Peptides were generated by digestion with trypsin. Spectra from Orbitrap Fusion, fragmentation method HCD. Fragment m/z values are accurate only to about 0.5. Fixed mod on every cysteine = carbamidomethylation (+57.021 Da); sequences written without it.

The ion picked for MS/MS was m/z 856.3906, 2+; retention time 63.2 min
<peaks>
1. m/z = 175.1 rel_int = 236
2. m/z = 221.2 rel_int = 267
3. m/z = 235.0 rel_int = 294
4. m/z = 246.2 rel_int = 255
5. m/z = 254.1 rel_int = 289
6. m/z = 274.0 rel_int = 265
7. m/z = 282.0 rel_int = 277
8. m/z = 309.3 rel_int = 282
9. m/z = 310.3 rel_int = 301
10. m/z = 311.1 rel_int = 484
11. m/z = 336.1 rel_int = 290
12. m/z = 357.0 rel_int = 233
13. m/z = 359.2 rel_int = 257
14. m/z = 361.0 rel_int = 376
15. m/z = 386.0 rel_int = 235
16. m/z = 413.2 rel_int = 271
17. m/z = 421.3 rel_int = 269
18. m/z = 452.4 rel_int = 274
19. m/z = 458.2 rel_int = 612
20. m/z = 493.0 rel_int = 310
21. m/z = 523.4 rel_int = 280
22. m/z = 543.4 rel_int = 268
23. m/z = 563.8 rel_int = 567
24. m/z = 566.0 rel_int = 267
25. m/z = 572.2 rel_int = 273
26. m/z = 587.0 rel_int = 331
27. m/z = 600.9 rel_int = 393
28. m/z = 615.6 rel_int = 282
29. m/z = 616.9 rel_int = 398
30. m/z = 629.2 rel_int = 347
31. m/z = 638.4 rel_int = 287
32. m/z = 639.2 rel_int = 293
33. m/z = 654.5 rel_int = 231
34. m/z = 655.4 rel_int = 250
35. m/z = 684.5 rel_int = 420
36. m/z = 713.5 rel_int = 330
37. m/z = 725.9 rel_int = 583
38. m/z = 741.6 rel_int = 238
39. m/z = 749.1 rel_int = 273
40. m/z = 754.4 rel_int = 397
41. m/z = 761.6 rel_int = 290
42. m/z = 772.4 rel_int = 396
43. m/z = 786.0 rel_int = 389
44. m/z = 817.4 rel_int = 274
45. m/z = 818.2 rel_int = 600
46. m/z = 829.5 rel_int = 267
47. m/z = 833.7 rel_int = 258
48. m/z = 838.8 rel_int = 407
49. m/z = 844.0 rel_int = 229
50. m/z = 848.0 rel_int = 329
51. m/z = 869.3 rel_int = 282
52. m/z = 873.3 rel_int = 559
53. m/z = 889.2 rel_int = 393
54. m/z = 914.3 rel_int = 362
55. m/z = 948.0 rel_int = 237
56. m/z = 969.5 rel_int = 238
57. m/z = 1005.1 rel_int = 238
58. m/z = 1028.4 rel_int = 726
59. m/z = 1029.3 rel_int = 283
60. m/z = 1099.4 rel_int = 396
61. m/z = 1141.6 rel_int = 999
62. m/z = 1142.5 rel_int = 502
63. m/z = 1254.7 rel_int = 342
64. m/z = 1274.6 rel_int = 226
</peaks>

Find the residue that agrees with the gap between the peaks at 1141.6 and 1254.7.
The gap amounts to 113.1; the matching residue is leucine or isoleucine (L/I) at residue mass 113.1.

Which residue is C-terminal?
Arginine, symbol R.

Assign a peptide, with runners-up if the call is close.
- FGGPVILNCDYDGER (0.99)

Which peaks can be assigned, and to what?
175.1 [y1], 361.0 [y3], 639.2 [y5], 754.4 [y6], 914.3 [y7], 1028.4 [y8], 1141.6 [y9], 1254.7 [y10], 725.9 [y12^2], 359.2 [b4], 458.2 [b5], 684.5 [b7], 543.4 [a6], 1029.3 [y8 iso1], 1142.5 [y9 iso1]

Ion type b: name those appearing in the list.
b4, b5 and b7.